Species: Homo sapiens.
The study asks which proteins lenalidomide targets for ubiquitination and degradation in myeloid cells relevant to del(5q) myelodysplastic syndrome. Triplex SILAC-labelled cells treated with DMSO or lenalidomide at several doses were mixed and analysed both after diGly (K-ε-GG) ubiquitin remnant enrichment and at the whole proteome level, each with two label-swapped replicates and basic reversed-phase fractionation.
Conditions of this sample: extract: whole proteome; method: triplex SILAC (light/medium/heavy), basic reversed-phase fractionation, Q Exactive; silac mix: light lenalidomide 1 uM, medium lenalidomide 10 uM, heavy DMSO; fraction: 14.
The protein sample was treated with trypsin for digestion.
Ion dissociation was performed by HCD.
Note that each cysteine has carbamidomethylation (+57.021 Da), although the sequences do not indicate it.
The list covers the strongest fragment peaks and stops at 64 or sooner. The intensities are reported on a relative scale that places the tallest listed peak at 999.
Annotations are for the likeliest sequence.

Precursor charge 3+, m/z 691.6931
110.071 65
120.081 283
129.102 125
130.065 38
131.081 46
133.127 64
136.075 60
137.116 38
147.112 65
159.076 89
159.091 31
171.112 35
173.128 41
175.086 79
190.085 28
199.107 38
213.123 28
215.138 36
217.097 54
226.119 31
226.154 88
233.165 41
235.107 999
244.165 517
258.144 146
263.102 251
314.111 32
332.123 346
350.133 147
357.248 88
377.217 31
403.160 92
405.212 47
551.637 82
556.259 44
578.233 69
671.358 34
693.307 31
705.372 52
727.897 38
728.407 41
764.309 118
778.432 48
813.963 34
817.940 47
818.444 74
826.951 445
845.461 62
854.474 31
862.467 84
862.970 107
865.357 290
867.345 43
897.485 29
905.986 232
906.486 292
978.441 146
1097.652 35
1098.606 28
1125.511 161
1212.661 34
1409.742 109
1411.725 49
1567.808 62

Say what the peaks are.
147.11  y1
244.17  y2
357.25  y3
1097.65  y9
1212.66  y10
671.36  y11²⁺
727.90  y12²⁺
778.43  y13²⁺
826.95  y14²⁺
862.47  y15²⁺
905.99  y16²⁺
263.10  b2
350.13  b3
129.10  y1-H2O
226.15  y2-H2O
817.94  y14-H2O²⁺
818.44  y14-NH3²⁺
332.12  b3-H2O
403.16  b4-H2O
235.11  a2
131.08  SA-CO internal
159.08  SA internal
171.11  PT-CO internal
199.11  PT internal
215.14  TL internal
556.26  PTLED internal
110.07  H immonium
120.08  F immonium
862.97  y15²⁺+i
906.49  y16²⁺+i

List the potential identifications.
1. DFSAPTLEDHFNKTILPK - almost certain, 99%